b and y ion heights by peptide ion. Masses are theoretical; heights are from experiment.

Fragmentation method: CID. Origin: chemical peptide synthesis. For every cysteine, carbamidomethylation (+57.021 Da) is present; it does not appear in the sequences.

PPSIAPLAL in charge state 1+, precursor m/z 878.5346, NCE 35
282.1448	16	b3
395.2289	27	b4
413.2758	29	y4
466.2660	100	b5
484.3130	13	y5
563.3188	5	b6
597.3970	1	y6
676.4028	33	b7
684.4291	1	y7
747.4399	70	b8
781.4818	11	y8

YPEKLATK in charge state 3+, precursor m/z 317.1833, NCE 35
147.1128	8	y1
216.6445	4	y4²⁺
248.1605	3	y2
261.1234	2	b2
280.6920	1	y5²⁺
345.2133	5	y6²⁺
390.1660	1	b3
393.7396	100	y7²⁺
432.2816	1	y4
518.2609	2	b4
560.3766	1	y5

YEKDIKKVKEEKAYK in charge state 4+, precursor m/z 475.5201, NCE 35
293.1132	2	b2
299.1676	1	y7³⁺
310.1761	5	y2
319.6790	3	y5²⁺
374.8888	2	y9³⁺
381.2133	2	y3
389.2107	2	b6²⁺
417.5871	2	y10³⁺
421.2082	3	b3
448.2478	1	y7²⁺
455.2818	100	y11³⁺
493.6241	1	y12³⁺
497.7820	3	y8²⁺
502.7924	1	b8²⁺
506.9557	1	b12³⁺
509.3082	2	y4
530.6348	7	b13³⁺
536.2351	45	b4
561.8295	16	y9²⁺
566.8398	3	b9²⁺
579.3366	5	y14³⁺
584.9892	7	b14³⁺
625.8770	2	y10²⁺
631.3611	6	b10²⁺
649.3192	7	b5
739.9325	2	y12²⁺

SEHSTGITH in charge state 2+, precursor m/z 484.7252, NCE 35
156.0768	14	y1
217.0819	2	b2
257.1244	9	y2
300.1246	3	b6²⁺
354.1408	16	b3
356.6667	3	b7²⁺
370.2085	2	y3
376.6879	100	y7²⁺
407.1905	5	b8²⁺
427.2299	19	y4
441.1729	11	b4
528.2776	10	y5
542.2205	2	b5
599.2420	3	b6
615.3097	29	y6
712.3260	11	b7
752.3686	9	y7
813.3737	9	b8

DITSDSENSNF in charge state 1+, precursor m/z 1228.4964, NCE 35
481.2041	4	y4
532.2249	8	b5
610.2467	6	y5
619.2570	10	b6
697.2787	19	y6
748.2996	33	b7
812.3057	10	y7
862.3425	35	b8
899.3377	35	y8
949.3745	100	b9
1000.3854	73	y9
1063.4175	72	b10
1113.4695	5	y10